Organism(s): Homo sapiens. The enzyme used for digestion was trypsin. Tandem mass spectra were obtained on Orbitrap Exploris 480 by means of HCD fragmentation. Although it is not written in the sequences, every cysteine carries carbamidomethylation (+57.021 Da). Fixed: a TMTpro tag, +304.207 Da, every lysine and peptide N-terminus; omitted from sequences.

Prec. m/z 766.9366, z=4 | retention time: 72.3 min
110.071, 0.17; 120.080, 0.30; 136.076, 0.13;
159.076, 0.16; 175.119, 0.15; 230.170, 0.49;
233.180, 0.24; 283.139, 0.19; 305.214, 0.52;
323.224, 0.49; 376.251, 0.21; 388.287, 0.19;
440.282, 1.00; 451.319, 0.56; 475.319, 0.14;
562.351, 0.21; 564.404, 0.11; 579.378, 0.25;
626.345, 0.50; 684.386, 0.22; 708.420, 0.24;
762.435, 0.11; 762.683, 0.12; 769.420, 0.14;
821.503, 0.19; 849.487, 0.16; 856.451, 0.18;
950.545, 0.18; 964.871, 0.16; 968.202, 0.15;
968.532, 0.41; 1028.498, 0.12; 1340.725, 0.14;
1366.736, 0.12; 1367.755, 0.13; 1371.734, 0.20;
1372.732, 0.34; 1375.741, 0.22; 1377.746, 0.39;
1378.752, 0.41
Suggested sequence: AVTKDEDEWKELEQK
Conf.: high, 99%
PTMs: only the fixed ones; Chemical formula: C112[13C]28H226N24[15N]8O42; Calculated mass: 3063.7235 Da; Precursor mass error: -2.0 ppm; Bond coverage: 9 of 14; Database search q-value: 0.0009; Source protein: Protein CDV3 homolog (CDV3, Q9UKY7); Location: 77-91; Measured neutral mass: 3063.717 Da
Marked peaks: y1 +K at 451.319; y2 +Q at 579.378; y3 +E at 708.420; y4 +L at 821.503; y5 +E at 950.545; y8^2+ +EWK at 849.487; b1 +A at 376.251; b2 +V at 475.319; b5^2+ +TKD at 562.351; b7 +ED at 1367.755; b7^2+ at 684.386; p-18^4+ at 762.435; p-17^4+ at 762.683; whole tag at 305.214